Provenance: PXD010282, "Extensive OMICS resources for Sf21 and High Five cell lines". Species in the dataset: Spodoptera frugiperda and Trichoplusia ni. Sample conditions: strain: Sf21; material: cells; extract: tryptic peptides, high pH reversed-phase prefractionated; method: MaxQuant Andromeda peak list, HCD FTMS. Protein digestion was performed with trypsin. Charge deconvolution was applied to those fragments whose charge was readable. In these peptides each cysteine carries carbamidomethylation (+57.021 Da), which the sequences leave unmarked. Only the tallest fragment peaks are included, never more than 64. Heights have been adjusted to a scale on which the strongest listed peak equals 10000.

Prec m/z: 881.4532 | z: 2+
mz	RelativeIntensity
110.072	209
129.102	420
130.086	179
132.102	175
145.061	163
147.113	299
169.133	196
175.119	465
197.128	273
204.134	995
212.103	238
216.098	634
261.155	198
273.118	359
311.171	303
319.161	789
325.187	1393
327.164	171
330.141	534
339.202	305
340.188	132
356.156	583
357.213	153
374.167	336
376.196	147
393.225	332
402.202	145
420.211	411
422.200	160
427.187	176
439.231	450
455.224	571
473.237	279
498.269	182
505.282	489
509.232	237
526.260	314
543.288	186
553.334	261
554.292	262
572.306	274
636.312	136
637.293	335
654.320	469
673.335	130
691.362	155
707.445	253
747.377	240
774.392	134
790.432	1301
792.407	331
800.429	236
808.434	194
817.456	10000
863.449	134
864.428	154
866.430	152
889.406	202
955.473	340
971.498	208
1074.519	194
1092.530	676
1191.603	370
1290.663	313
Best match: SGQTVVVHYTGTLTNGK
Confidence: probable, 90%
Formula: C76H124N22O26; Explained intensity: 24%; Backbone bonds with an ion: 9 of 16; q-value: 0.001; Neutral mass: 1760.892 Da; Order not shown by the fragments: S1-G2, V7-H8, T10-N15
Ion assignments:
imm H: 110.072
y1-18: 129.102
y1-17: 130.086
b2: 145.061
y1: 147.113
y2: 204.134
b3: 273.118
b4-18: 356.156
b4: 374.167
y4-17: 402.202
b5-18: 455.224
b5: 473.237
b6-18: 554.292
b6: 572.306
y8-17: 774.392
b8-18: 790.432
y15-18^2: 800.429
b8: 808.434
b9: 971.498
y10-17: 1074.519